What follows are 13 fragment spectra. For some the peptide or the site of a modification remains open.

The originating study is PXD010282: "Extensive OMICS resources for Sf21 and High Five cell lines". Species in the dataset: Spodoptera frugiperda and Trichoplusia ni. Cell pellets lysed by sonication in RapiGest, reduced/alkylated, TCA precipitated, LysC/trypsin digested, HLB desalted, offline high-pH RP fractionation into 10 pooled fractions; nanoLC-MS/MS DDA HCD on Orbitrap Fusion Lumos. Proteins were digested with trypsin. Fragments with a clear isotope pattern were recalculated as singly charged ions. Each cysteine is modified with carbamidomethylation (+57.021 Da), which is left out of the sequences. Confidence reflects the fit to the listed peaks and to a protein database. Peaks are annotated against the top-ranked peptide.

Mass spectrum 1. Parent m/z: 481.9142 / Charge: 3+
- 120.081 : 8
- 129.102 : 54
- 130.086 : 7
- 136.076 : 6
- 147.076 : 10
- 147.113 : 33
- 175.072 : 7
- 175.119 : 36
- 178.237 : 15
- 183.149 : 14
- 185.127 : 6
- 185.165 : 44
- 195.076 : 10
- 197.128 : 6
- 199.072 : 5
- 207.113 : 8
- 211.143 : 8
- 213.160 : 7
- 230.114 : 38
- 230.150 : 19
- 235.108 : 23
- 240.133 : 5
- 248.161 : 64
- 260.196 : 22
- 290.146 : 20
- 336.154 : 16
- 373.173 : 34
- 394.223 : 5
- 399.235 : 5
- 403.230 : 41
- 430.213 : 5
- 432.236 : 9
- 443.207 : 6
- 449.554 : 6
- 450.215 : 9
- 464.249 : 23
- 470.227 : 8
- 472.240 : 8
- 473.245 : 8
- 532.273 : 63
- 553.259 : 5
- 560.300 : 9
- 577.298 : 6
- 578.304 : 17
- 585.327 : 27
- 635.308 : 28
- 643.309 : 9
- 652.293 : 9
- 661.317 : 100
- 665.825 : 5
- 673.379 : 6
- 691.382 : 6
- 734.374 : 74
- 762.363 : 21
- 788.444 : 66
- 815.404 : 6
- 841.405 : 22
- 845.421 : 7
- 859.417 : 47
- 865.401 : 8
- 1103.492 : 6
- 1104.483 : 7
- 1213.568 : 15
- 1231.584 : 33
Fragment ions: 175.119 (y1 +R), 290.146 (y2 +D), 403.230 (y3 +L), 532.273 (y4 +E), 661.317 (y5 +E), 762.363 (y6 +T), 859.417 (y7 +P), 430.213 (y7++), 1103.492 (y9 +ED), 1231.584 (y10 +K), 665.825 (y11++ +V), 213.160 (b2 +IV), 585.327 (b5 +KED), 635.308 (b11++), 643.309 (y5-H2O), 373.173 (y6-NH3++), 841.405 (y7-H2O), 1213.568 (y10-H2O), 185.165 (a2), 470.227 (int. KEDP), 472.240 (int. VKED)
Rank 1: IVKEDPTEELDR
Confidence: 99%

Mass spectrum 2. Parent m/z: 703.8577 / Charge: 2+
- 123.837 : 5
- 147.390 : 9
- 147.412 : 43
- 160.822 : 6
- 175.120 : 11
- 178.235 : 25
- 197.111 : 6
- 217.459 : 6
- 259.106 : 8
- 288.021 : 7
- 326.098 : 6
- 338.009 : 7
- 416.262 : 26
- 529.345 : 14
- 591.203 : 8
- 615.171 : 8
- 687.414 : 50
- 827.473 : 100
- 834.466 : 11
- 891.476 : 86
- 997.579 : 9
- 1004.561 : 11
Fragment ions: 175.120 (y1 +R), 416.262 (y4 +GAL), 529.345 (y5 +L), 687.414 (y7 +GT), 834.466 (y8 +M[Oxidation]), 891.476 (y9 +G), 1004.561 (y10 +L), 827.473 (y9-CH4SO), 997.579 (y11-CH4SO), 259.106 (int. SGGG)
Rank 1: GSSGGGLGM[Oxidation]GTLGALR
Confidence: 90%

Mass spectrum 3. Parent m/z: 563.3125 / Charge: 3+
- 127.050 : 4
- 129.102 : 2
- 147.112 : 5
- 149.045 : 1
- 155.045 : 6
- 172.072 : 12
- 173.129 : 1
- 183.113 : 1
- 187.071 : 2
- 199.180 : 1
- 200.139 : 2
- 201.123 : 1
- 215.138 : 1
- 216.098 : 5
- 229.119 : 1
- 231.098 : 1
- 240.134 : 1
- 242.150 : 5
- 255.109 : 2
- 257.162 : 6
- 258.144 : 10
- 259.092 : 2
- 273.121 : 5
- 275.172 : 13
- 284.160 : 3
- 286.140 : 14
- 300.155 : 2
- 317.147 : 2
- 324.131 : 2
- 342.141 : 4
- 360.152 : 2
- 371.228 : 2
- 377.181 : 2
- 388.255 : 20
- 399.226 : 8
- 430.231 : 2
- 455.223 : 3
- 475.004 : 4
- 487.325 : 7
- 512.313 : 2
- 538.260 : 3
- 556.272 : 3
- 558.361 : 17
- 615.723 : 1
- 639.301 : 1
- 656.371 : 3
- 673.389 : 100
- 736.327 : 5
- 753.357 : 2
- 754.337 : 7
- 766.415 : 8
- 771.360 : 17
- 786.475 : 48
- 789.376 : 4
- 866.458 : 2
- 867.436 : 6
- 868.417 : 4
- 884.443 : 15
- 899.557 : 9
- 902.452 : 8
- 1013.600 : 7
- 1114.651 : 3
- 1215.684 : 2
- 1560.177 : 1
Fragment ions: 147.112 (y1 +K), 275.172 (y2 +Q), 388.255 (y3 +I), 487.325 (y4 +V), 558.361 (y5 +A), 673.389 (y6 +D), 786.475 (y7 +I), 899.557 (y8 +L), 1013.600 (y9 +N), 1114.651 (y10 +T), 1215.684 (y11 +T), 172.072 (b2 +GN), 273.121 (b3 +T), 360.152 (b4 +S), 789.376 (b8), 902.452 (b9 +L), 129.102 (y1-H2O), 257.162 (y2-H2O), 258.144 (y2-NH3), 371.228 (y3-NH3), 155.045 (b2-NH3), 255.109 (b3-H2O), 342.141 (b4-H2O), 455.223 (b5-H2O), 556.272 (b6-H2O), 771.360 (b8-H2O), 884.443 (b9-H2O), 173.129 (int. SL-CO), 183.113 (int. SL-H2O), 187.071 (int. DA), 201.123 (int. SL), 215.138 (int. LT), 216.098 (int. NT), 229.119 (int. ID), 242.150 (int. IQ), 286.140 (int. DAV), 300.155 (int. IDA), 317.147 (int. TTN), 399.226 (int. IDAV), 430.231 (int. LTTN)
Rank 1: GNTSLTTNLIDAVIQK
Confidence: 99%

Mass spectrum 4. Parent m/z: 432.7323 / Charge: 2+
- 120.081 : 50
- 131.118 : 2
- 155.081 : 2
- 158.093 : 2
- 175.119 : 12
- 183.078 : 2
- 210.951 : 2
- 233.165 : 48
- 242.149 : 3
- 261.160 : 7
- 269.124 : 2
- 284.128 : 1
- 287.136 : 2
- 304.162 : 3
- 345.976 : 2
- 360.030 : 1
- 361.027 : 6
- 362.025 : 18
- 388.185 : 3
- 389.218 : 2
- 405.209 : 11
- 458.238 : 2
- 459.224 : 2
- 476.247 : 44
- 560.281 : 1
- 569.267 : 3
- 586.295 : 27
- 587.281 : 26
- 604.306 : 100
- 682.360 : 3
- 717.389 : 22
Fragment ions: 175.119 (y1 +R), 304.162 (y2 +E), 405.209 (y3 +T), 476.247 (y4 +A), 604.306 (y5 +Q), 717.389 (y6 +L), 261.160 (b2 +FL), 389.218 (b3 +Q), 158.093 (y1-NH3), 287.136 (y2-NH3), 388.185 (y3-NH3), 458.238 (y4-H2O), 459.224 (y4-NH3), 586.295 (y5-H2O), 587.281 (y5-NH3), 233.165 (a2), 242.149 (int. LQ), 120.081 (F immonium)
Rank 1: FLQATER
Confidence: 99%

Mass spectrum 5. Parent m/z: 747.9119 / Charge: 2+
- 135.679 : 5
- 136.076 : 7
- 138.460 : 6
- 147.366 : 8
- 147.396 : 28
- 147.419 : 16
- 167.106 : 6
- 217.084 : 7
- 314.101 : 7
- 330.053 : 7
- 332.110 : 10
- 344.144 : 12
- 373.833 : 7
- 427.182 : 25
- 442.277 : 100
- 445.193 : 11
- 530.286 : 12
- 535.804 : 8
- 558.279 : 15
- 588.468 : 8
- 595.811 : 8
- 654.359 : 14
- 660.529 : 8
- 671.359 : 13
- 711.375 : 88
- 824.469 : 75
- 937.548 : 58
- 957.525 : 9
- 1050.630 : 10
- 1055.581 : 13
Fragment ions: 824.469 (y7), 937.548 (y8 +I), 1050.630 (y9 +I), 217.084 (b2 +ES), 445.193 (b4 +VE), 558.279 (b5 +I), 671.359 (b6 +I), 427.182 (b4-H2O), 530.286 (a5)
Rank 1: ESVEIIPKTPEPR
Confidence: 55%
Lower-ranked matches: ESVIEIPKTPEPR 20%; TDDLKSLFQKTAK 5%; another sequence or form 20%

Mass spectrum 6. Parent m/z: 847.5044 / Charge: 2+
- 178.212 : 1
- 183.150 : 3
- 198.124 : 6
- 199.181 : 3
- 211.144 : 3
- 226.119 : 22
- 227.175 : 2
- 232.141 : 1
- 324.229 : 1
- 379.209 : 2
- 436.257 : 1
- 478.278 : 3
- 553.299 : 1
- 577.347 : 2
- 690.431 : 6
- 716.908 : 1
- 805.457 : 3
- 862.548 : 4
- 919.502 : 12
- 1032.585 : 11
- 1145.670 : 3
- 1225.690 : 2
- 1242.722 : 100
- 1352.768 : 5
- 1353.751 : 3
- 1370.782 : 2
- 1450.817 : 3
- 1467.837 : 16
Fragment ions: 232.141 (y2 +GR), 379.209 (y3 +F), 478.278 (y4 +V), 577.347 (y5 +V), 690.431 (y6 +L), 805.457 (y7 +D), 919.502 (y8 +N), 1032.585 (y9 +L), 1145.670 (y10 +L), 1242.722 (y11 +P), 1370.782 (y12 +Q), 1467.837 (y13 +P), 227.175 (b2 +LL), 324.229 (b3 +P), 1225.690 (y11-NH3), 1352.768 (y12-H2O), 1353.751 (y12-NH3), 1450.817 (y13-NH3), 199.181 (a2), 183.150 (int. LP-CO), 198.124 (int. PQ-CO), 211.144 (int. LP), 226.119 (int. PQ), 436.257 (int. LPQP), 553.299 (int. PLLND)
Rank 1: LLPQPLLNDLVVFGR
Confidence: 99%

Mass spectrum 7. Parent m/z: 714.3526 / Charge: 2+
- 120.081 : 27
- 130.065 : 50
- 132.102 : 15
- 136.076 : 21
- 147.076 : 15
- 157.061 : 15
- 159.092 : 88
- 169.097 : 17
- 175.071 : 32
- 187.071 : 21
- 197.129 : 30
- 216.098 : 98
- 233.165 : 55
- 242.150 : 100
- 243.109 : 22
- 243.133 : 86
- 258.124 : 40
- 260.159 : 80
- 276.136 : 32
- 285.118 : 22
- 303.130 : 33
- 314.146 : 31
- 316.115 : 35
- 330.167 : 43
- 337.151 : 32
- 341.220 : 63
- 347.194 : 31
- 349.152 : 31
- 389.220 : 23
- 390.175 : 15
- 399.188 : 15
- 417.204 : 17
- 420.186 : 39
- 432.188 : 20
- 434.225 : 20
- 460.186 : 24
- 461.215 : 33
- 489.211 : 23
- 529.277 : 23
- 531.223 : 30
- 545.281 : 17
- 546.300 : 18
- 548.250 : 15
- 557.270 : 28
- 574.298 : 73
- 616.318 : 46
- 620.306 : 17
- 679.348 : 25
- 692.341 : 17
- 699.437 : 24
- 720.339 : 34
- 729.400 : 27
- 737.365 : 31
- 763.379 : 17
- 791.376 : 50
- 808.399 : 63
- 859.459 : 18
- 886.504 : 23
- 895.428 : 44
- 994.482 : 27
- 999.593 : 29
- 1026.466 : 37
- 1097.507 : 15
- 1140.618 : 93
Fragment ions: 132.102 (y1 +I), 260.159 (y2 +Q), 347.194 (y3 +S), 434.225 (y4 +S), 620.306 (y5 +W), 389.220 (b3 +LFQ), 574.298 (b5 +NA), 737.365 (b6 +Y), 808.399 (b7 +A), 994.482 (b8 +W), 242.150 (y2-H2O), 243.133 (y2-NH3), 330.167 (y3-NH3), 417.204 (y4-NH3), 557.270 (b5-NH3), 720.339 (b6-NH3), 791.376 (b7-NH3), 233.165 (a2), 285.118 (int. SSQ-H2O), 303.130 (int. SSQ), 314.146 (int. QNA), 349.152 (int. NAY), 390.175 (int. FQN), 420.186 (int. NAYA), 432.188 (int. AWSS), 461.215 (int. FQNA), 489.211 (int. WSSQ), 120.081 (F immonium), 136.076 (Y immonium), 159.092 (W immonium)
Rank 1: LFQNAYAWSSQI
Confidence: 99%

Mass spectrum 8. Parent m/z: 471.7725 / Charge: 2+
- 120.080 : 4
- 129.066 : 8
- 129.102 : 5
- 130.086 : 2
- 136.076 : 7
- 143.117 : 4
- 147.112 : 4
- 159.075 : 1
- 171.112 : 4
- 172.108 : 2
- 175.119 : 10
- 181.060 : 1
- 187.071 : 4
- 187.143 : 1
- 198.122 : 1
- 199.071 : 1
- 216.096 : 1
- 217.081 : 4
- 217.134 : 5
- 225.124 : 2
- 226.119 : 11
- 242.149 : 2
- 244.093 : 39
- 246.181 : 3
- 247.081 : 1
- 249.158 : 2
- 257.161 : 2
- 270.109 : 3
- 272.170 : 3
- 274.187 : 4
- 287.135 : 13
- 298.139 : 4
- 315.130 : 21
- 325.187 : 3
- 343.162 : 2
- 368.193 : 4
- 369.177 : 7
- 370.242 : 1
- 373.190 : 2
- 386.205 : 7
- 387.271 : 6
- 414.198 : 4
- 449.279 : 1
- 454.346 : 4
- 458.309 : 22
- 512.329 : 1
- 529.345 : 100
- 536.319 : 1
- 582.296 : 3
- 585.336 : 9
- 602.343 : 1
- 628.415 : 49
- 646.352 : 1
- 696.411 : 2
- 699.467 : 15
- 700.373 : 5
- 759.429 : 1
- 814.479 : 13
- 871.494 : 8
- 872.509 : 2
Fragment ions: 175.119 (y1 +R), 274.187 (y2 +V), 387.271 (y3 +L), 458.309 (y4 +A), 529.345 (y5 +A), 628.415 (y6 +V), 814.479 (y8 +DA), 871.494 (y9 +G), 129.066 (b2 +AG), 244.093 (b3 +D), 315.130 (b4 +A), 414.198 (b5 +V), 257.161 (y2-NH3), 370.242 (y3-NH3), 216.096 (a3), 287.135 (a4), 386.205 (a5), 143.117 (int. AV-CO), 159.075 (int. DA-CO), 171.112 (int. AV), 187.071 (int. DA), 242.149 (int. AVA), 343.162 (int. GDAV)
Rank 1: AGDAVAALVR
Confidence: 99%

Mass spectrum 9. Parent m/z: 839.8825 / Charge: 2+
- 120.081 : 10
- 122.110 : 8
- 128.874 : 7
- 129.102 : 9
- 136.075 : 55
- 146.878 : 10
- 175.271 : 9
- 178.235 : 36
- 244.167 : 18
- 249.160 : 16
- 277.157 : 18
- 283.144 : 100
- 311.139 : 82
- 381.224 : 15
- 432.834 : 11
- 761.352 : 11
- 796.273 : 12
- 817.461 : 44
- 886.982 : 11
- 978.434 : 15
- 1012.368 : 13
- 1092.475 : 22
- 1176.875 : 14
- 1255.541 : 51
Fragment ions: 244.167 (y2 +PK), 381.224 (y3 +H), 978.434 (y8), 1092.475 (y9 +N), 1255.541 (y10 +Y), 311.139 (b2 +FY), 129.102 (y1-H2O), 283.144 (a2), 249.160 (int. YL-CO), 277.157 (int. YL), 120.081 (F immonium), 136.075 (Y immonium)
Rank 1: FYLYNSTMDYHPK
Confidence: 99%

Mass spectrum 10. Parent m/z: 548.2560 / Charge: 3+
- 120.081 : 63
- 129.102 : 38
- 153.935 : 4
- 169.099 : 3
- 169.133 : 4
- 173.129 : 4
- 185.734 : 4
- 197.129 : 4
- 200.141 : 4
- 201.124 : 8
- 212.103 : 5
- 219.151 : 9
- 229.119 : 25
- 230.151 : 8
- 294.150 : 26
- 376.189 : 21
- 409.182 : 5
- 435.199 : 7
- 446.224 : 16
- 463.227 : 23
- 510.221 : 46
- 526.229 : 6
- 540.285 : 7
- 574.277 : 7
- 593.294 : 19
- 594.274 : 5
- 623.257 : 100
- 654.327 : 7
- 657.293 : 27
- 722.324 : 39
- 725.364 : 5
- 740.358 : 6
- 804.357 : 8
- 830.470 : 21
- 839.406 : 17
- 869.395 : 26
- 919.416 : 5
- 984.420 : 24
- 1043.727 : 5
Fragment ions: 294.150 (y2 +M[Oxidation]K), 409.182 (y3 +D), 510.221 (y4 +T), 657.293 (y5 +F), 804.357 (y6 +F), 722.324 (y12++), 200.141 (b2 +KA), 540.285 (b5 +PNE), 654.327 (b6 +N), 725.364 (b7 +A), 839.406 (b8 +N), 129.102 (y1-H2O), 230.151 (y2-CH4SO), 593.294 (y5-CH4SO), 526.229 (int. PNENA), 120.081 (F immonium)
Rank 1: KAPNENANFFTDM[Oxidation]K
Confidence: 99%

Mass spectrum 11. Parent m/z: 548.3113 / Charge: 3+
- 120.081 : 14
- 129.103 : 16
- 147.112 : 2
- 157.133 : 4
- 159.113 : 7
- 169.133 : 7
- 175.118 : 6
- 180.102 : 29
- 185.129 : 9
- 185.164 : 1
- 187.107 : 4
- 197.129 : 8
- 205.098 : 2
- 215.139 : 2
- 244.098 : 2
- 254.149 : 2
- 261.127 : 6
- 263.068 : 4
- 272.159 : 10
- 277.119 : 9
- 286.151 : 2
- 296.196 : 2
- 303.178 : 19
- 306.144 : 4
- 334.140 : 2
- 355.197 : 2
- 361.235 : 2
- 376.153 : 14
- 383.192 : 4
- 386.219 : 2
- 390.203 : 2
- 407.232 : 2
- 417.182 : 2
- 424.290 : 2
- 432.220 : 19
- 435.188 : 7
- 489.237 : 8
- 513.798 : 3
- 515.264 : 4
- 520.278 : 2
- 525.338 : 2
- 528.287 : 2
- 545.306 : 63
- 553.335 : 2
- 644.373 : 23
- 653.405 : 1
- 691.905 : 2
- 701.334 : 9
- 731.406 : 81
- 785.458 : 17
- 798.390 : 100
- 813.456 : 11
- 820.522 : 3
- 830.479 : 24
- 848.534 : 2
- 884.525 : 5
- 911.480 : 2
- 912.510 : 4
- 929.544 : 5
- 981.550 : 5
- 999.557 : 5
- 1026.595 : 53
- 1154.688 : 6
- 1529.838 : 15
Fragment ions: 175.118 (y1 +R), 303.178 (y2 +Q), 432.220 (y3 +E), 545.306 (y4 +L), 644.373 (y5 +V), 731.406 (y6 +S), 830.479 (y7 +V), 929.544 (y8 +V), 1026.595 (y9 +P), 513.798 (y9++), 1154.688 (y10 +K), 691.905 (y12++ +DI), 1529.838 (y13 +M[Oxidation]), 261.127 (b2 +LM[Oxidation]), 376.153 (b3 +D), 489.237 (b4 +I), 813.456 (b7 +KPV), 407.232 (b7++), 999.557 (b9 +VS), 286.151 (y2-NH3), 197.129 (b2-CH4SO), 553.335 (b5-CH4SO), 981.550 (b9-H2O), 785.458 (a7), 159.113 (int. VS-CO), 187.107 (int. VS), 263.068 (int. M[Oxidation]D), 296.196 (int. PVV), 424.290 (int. KPVV)
Rank 1: LM[Oxidation]DIKPVVSVLEQR
Confidence: 99%

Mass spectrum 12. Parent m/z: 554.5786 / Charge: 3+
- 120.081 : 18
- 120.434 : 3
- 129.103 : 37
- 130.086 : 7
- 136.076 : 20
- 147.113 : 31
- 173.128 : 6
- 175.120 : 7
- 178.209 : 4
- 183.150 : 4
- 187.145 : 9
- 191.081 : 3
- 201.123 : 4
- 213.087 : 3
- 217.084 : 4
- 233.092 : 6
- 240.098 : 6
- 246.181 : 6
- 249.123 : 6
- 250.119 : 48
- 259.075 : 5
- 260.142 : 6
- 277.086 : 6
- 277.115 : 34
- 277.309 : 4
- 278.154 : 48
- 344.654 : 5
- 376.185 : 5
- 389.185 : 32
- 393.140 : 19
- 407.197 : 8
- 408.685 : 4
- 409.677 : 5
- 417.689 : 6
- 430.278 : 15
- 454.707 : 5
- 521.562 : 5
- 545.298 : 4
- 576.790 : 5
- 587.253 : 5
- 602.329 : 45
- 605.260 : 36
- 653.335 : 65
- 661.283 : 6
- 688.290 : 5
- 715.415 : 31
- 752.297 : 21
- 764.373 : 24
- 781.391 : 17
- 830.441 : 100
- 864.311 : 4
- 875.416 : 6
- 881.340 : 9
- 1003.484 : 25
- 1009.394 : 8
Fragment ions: 147.113 (y1 +K), 278.154 (y2 +M), 407.197 (y3 +E), 653.335 (y5 +VF), 781.391 (y6 +Q), 260.142 (b2 +KM), 389.185 (b3 +E), 605.260 (b5 +SE), 752.297 (b6 +M[Oxidation]), 881.340 (b7 +E), 1009.394 (b8 +Q), 129.103 (y1-H2O), 130.086 (y1-NH3), 764.373 (y6-NH3), 587.253 (b5-H2O), 864.311 (b7-NH3), 376.185 (int. VFE), 120.081 (F immonium)
Rank 1: KMESEM[Oxidation]EQVFEMK
Confidence: 98%

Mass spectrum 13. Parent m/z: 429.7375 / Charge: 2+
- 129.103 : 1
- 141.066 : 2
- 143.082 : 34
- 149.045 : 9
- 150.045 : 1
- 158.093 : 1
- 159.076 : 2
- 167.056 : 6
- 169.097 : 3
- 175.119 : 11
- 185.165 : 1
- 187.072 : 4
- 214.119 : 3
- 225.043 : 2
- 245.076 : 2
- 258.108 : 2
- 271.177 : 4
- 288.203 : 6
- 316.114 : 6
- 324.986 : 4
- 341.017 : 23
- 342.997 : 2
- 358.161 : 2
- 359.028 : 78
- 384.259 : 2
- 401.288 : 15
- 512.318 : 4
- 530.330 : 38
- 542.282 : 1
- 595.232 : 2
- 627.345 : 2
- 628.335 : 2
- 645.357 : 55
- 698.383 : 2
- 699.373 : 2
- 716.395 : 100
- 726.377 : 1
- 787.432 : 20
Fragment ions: 175.119 (y1 +R), 288.203 (y2 +L), 401.288 (y3 +L), 530.330 (y4 +E), 645.357 (y5 +D), 716.395 (y6 +A), 787.432 (y7 +A), 143.082 (b2 +AA), 214.119 (b3 +A), 158.093 (y1-NH3), 271.177 (y2-NH3), 384.259 (y3-NH3), 512.318 (y4-H2O), 627.345 (y5-H2O), 628.335 (y5-NH3), 698.383 (y6-H2O), 699.373 (y6-NH3), 159.076 (int. AD-CO), 187.072 (int. AD), 245.076 (int. DE), 258.108 (int. AAD), 316.114 (int. ADE), 358.161 (int. DEL)
Rank 1: AAADELLR
Confidence: 99%